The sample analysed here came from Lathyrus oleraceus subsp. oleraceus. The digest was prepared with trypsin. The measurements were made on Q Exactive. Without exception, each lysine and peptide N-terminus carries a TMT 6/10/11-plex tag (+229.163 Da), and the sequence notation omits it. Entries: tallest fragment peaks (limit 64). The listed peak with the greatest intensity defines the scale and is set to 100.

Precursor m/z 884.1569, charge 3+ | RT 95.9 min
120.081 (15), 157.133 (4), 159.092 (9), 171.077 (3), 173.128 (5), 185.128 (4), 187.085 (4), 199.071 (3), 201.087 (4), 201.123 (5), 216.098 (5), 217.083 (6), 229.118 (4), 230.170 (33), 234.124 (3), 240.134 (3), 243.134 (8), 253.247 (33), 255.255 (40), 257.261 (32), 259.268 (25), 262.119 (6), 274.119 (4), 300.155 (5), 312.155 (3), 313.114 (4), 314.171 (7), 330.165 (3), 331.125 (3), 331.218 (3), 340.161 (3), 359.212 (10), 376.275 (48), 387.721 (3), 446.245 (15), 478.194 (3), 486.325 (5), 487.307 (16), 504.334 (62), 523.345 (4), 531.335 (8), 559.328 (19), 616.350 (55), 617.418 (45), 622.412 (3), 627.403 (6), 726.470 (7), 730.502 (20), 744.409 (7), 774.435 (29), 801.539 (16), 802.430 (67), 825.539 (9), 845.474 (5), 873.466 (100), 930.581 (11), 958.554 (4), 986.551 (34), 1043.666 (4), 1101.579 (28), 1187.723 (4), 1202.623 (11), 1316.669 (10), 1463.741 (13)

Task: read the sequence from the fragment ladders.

The uncharged mass of the precursor at m/z 884.1569 (3+) is 2649.449 Da.

y ions, from the C-terminus, starting at water plus a proton (19.018):
y1 376.275: +357.257 = K(+229.16)
y2 504.334: +128.059 = Q
y3 617.418: +113.084 = L/I
y4 730.502: +113.084 = L/I
y5 801.539: +71.037 = A
y6 930.581: +129.042 = E
y7 1043.666: +113.085 = L/I
y9 1187.723: +144.057 = a gap, perhaps G + S
Last y ion to MH+: 1462.73 = an unassigned stretch

b series | from N-terminus | start H+ (1.007):
b1 359.212: +358.205 = E with the terminal +229.16
b2 446.245: +87.033 = S
b3 559.328: +113.083 = L/I
b4 616.350: +57.022 = G
b5 802.430: +186.080 = W
b6 873.466: +71.036 = A
b7 986.551: +113.085 = L/I
b8 1101.579: +115.028 = D
b9 1202.623: +101.044 = T
b10 1316.669: +114.046 = N
b11 1463.741: +147.072 = F

Together the steps give ESLGWALDTNF<144.057>LEALLQK, with each open stretch written as its mass. Leu and Ile weigh the same, so both are written L.

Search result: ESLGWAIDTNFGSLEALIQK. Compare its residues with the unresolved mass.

144.057 = GS (calculated 144.053)
Its calculated mass is 2649.442 Da, and the precursor gives 2649.449.

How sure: firm
Peak assignments:
873.466 → b6
802.430 → b5
504.334 → y2
616.350 → b4
376.275 → y1
617.418 → y3
986.551 → b7
230.170 → intact tag
774.435 → a5
1101.579 → b8
730.502 → y4
559.328 → b3
801.539 → y5
487.307 → y2-NH3
120.081 → imm F
446.245 → b2
1463.741 → b11
930.581 → y6
1202.623 → b9
359.212 → b1
1316.669 → b10
159.092 → imm W
531.335 → a3
243.134 → internal LE
314.171 → internal LEA
217.083 → internal DT
262.119 → internal NF
216.098 → internal TN
845.474 → a6
486.325 → y2-H2O
173.128 → internal SL-CO
201.123 → internal SL
300.155 → internal AID
201.087 → internal EA
185.128 → internal AI
958.554 → a7
313.114 → internal DTN-H2O
229.118 → internal ID
1043.666 → y7
157.133 → internal AI-CO
1187.723 → y9
331.218 → a1
331.125 → internal DTN
199.071 → internal DT-H2O
234.124 → internal NF-CO
478.194 → internal DTNF
312.155 → internal IDT-H2O
330.165 → internal IDT